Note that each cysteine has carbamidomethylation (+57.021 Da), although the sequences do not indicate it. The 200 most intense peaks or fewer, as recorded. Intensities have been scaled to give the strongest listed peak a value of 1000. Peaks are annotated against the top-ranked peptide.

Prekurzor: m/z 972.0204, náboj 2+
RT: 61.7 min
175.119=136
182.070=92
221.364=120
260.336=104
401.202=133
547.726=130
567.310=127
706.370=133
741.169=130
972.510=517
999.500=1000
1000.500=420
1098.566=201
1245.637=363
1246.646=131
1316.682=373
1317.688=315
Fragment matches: 175.119 [y1 +R] | 999.500 [y8] | 1098.566 [y9 +V] | 1245.637 [y10 +F] | 1316.682 [y11 +A] | 401.202 [int(TIAD)] | 1000.500 [y8 isotope] | 1246.646 [y10 isotope] | 1317.688 [y11 isotope]
Putative peptide: LTIADLAFVPWNNVVDR (90%)
Theoretical neutral mass: 1942.0312 Da; Bond coverage: 5 of 16; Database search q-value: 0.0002; Protein match: Transcriptional regulator URE2 (URE2, P23202); Organism: Saccharomyces cerevisiae; Measured neutral mass: 1942.026 Da; Stretches of unproven order: L1-L6, P10-D16

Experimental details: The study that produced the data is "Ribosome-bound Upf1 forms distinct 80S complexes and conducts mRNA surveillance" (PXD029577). The sample material stems from Saccharomyces cerevisiae. RNase I-digested lysates; anti-FLAG immunopurification of ribosomes; sucrose cushion pelleting; short SDS-PAGE, in-gel trypsin digestion; nanoLC C18 reversed-phase, 60 min gradient; data-dependent HCD MS/MS on Orbitrap Fusion Lumos or Q Exactive. The enzyme used for digestion was trypsin.